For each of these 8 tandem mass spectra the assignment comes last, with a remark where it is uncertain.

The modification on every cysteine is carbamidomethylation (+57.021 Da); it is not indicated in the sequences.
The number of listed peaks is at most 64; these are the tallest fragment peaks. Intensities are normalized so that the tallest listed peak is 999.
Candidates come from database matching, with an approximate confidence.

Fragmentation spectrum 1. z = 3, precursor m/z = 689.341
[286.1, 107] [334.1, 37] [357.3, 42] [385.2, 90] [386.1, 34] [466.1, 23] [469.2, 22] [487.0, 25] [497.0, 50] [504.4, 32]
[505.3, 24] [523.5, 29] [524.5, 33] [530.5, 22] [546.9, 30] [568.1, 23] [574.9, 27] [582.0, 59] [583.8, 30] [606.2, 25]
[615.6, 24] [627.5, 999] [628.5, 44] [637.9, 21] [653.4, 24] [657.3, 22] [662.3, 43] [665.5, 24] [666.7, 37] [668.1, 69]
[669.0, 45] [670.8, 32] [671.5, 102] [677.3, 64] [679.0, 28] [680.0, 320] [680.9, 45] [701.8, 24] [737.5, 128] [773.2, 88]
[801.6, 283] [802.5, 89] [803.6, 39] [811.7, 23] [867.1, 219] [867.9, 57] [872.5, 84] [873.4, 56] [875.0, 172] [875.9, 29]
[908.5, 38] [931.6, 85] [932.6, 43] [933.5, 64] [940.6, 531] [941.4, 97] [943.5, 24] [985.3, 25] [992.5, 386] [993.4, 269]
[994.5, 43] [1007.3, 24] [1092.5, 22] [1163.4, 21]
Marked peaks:
| m/z | ion |
|---|---|
| 931.6 | y9+ |
| 530.5 | y10++ |
| 637.9 | y12++ |
| 737.5 | y14++ |
| 773.2 | y15++ |
| 801.6 | y16++ |
| 867.1 | y17++ |
| 940.6 | y18++ |
| 627.5 | y18+++ |
| 334.1 | b3+ |
| 1007.3 | b10+ |
| 932.6 | y9+ 13C |
Peptide: SVM(ox)MGAAQNTKPVTMELGGK
Estimated confidence: likely
Alternative assignments: SVMM(ox)GAAQNTKPVTMELGGK (long shot)
These differ only in where the modification sits.

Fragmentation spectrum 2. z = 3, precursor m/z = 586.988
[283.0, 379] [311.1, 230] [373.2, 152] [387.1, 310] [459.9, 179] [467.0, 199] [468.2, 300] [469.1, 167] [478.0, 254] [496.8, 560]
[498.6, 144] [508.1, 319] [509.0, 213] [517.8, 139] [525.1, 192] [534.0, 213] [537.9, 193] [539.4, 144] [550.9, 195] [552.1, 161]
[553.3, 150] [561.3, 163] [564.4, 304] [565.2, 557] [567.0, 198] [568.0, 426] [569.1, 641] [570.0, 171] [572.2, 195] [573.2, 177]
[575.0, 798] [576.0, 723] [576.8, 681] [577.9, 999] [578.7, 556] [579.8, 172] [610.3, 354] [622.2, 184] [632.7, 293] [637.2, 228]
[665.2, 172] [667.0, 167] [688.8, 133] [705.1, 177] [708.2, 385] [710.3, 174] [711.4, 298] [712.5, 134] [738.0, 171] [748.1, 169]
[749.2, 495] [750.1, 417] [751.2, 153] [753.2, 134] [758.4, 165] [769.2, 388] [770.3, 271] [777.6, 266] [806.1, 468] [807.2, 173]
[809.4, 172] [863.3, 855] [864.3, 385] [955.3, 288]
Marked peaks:
| m/z | ion |
|---|---|
| 749.2 | y7+ |
| 758.4 | y15++ |
| 539.4 | b6+ |
| 561.3 | y5-H2O+ |
| 496.8 | b11-H2O++ |
Peptide: AATPVVSTLLGGLTDSEK
Estimated confidence: very likely
Alternative assignments: n/a

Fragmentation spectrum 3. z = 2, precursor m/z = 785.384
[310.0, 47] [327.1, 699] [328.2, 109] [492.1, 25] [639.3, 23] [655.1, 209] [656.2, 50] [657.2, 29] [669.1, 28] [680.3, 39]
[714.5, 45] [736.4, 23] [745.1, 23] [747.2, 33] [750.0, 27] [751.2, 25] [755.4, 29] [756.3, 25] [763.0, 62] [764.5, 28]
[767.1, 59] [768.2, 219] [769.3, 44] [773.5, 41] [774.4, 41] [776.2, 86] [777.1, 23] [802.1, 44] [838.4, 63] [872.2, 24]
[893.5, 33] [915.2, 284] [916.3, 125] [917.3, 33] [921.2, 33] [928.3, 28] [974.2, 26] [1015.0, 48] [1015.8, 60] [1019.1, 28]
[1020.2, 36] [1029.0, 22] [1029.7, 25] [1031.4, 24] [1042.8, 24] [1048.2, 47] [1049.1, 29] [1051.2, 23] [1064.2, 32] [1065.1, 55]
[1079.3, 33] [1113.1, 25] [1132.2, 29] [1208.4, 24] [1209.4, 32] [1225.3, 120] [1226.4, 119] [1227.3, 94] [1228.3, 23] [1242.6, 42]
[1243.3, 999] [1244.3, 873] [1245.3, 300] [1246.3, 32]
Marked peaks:
| m/z | ion |
|---|---|
| 327.1 | y3+ |
| 768.2 | y7+ |
| 492.1 | b4+ |
| 802.1 | b6+ |
| 1243.3 | b10+ |
| 310.0 | y3-NH3+ |
| 1225.3 | b10-H2O+ |
| 655.1 | y6+ or b5+ |
| 915.2 | y8+ or b7+ |
| 776.2 | prec-H2O++ |
| 769.3 | y7+ 13C |
| 1244.3 | b10+ 13C |
Peptide: QFSEYFINTLPPN
Estimated confidence: very likely
Alternative assignments: n/a

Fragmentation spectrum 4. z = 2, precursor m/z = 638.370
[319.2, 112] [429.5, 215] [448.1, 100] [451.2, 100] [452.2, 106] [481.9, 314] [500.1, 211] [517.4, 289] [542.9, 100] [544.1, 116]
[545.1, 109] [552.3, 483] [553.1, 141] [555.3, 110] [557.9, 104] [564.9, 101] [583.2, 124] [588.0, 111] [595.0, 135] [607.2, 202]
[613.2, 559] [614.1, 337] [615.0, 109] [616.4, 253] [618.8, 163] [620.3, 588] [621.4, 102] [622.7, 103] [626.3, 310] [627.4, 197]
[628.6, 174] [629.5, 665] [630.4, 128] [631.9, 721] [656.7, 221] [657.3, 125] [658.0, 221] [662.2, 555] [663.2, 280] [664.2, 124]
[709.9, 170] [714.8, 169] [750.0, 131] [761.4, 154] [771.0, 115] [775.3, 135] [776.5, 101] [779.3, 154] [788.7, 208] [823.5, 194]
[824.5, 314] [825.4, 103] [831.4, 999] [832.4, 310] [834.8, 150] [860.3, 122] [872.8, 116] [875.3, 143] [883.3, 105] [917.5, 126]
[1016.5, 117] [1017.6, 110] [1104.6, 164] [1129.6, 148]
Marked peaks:
| m/z | ion |
|---|---|
| 831.4 | y7+ |
| 552.3 | y10++ |
| 588.0 | y11++ |
| 917.5 | b9+ |
| 1129.6 | b11+ |
| 1016.5 | y9+ or b10+ |
| 629.5 | prec-H2O++ |
| 832.4 | y7+ 13C |
Peptide: TASGKPFVEVLK
Estimated confidence: near certain
Alternative assignments: n/a

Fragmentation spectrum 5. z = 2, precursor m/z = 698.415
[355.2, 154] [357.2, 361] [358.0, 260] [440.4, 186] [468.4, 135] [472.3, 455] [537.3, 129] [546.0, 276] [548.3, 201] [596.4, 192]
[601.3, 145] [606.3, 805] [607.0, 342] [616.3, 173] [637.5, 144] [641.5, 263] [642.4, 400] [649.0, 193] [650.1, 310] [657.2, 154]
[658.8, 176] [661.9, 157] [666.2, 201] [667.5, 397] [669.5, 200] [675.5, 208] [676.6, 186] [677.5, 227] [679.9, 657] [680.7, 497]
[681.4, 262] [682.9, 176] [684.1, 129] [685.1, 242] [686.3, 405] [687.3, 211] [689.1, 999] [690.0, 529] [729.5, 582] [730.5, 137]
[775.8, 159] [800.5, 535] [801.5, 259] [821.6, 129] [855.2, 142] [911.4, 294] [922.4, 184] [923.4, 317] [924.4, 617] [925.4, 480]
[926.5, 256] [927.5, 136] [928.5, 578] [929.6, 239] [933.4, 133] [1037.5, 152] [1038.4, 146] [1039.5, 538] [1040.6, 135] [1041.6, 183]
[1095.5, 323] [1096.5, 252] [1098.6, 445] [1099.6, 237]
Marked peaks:
| m/z | ion |
|---|---|
| 357.2 | y3+ |
| 472.3 | y4+ |
| 642.4 | y6+ |
| 729.5 | y7+ |
| 800.5 | y8+ |
| 928.5 | y9+ |
| 1041.6 | y10+ |
| 1098.6 | y11+ |
| 606.3 | y12++ |
| 355.2 | b4+ |
| 468.4 | b5+ |
| 596.4 | b6+ |
| 667.5 | b7+ |
| 1039.5 | b11+ |
| 440.4 | a5+ |
| 689.1 | prec-H2O++ |
| 730.5 | y7+ 13C |
| 801.5 | y8+ 13C |
| 929.6 | y9+ 13C |
| 1040.6 | b11+ 13C |
| 1099.6 | y11+ 13C |
Peptide: LALGLQASGLDPLK
Estimated confidence: near certain
Alternative assignments: n/a

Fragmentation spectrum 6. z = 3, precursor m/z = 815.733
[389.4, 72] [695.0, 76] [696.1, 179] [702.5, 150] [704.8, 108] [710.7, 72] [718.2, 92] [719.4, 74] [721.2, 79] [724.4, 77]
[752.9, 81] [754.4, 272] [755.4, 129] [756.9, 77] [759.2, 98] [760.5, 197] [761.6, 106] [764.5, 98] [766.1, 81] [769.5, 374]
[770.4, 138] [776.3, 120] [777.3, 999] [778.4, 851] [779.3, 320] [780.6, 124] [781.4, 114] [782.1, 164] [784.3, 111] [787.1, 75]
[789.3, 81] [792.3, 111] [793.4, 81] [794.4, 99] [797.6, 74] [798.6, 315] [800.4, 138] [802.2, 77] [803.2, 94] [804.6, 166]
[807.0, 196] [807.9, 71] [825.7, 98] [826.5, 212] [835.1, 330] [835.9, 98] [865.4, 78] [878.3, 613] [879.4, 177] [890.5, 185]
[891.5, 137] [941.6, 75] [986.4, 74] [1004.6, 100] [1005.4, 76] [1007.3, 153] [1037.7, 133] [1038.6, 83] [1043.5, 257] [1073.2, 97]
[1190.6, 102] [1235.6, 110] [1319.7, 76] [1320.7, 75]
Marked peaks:
| m/z | ion |
|---|---|
| 777.3 | y7+ |
| 389.4 | y7++ |
| 890.5 | y8+ |
| 1037.7 | y9+ |
| 1004.6 | b10+ |
| 704.8 | b14++ |
| 835.1 | b16++ |
| 986.4 | b10-H2O+ |
| 769.5 | b15-H2O++ |
| 1005.4 | b10+ 13C |
| 1038.6 | y9+ 13C |
Peptide: STLAADTDKTPYGSFIPLSGM(ox)EK
Estimated confidence: toss-up
Alternative assignments: n/a

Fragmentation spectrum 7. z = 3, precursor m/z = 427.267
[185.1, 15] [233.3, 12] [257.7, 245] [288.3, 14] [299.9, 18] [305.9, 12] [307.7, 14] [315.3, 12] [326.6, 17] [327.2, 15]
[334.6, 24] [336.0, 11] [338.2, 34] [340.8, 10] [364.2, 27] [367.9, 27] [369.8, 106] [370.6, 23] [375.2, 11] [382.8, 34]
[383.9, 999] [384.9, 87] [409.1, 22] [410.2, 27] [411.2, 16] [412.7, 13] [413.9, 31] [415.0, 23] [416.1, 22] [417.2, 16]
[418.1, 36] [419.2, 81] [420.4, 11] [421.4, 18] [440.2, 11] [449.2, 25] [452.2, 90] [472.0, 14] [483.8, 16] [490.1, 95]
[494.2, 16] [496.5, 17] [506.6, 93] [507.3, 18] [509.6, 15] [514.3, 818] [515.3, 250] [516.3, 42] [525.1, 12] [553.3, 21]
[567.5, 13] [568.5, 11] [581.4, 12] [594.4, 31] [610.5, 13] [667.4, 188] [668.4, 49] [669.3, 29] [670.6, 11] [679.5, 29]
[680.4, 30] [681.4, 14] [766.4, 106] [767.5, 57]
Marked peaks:
| m/z | ion |
|---|---|
| 514.3 | y4+ |
| 257.7 | y4++ |
| 364.2 | y7++ |
| 667.4 | b7+ |
| 766.4 | b8+ |
| 383.9 | b8++ |
| 515.3 | y4+ 13C |
| 668.4 | b7+ 13C |
| 767.5 | b8+ 13C |
Peptide: RLVALGGVPEIR
Estimated confidence: near certain
Alternative assignments: n/a

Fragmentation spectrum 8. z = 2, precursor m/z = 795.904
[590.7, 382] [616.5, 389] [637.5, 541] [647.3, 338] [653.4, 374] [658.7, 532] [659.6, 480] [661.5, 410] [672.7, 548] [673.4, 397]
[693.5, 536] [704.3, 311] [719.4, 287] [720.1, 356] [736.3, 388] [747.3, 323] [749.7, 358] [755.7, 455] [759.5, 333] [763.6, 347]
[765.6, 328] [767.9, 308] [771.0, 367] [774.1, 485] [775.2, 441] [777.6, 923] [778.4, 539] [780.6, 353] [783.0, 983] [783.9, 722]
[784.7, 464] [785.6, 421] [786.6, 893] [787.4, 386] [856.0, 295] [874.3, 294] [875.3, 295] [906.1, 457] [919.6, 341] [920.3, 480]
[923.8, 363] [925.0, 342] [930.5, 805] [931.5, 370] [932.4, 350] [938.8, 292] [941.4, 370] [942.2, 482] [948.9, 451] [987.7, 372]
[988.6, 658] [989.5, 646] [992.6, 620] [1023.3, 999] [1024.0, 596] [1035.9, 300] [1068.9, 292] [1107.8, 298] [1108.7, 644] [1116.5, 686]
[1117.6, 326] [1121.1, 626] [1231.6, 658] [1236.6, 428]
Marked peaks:
| m/z | ion |
|---|---|
| 930.5 | y8+ |
| 1116.5 | y10+ |
| 1231.6 | y11+ |
| 661.5 | b6+ |
| 1236.6 | b11+ |
| 931.5 | y8+ 13C |
| 1117.6 | y10+ 13C |
Peptide: FVLDGEMPSFLHAK
Estimated confidence: very likely
Alternative assignments: n/a

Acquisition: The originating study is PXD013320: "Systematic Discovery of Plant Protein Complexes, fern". Taxonomy: Ceratopteris richardii. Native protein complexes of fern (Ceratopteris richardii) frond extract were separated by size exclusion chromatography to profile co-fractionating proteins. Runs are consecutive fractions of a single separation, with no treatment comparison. Proteins were proteolysed with trypsin. Spectra were acquired on Orbitrap Fusion. The fragment scans are low resolution (about ±0.5 m/z).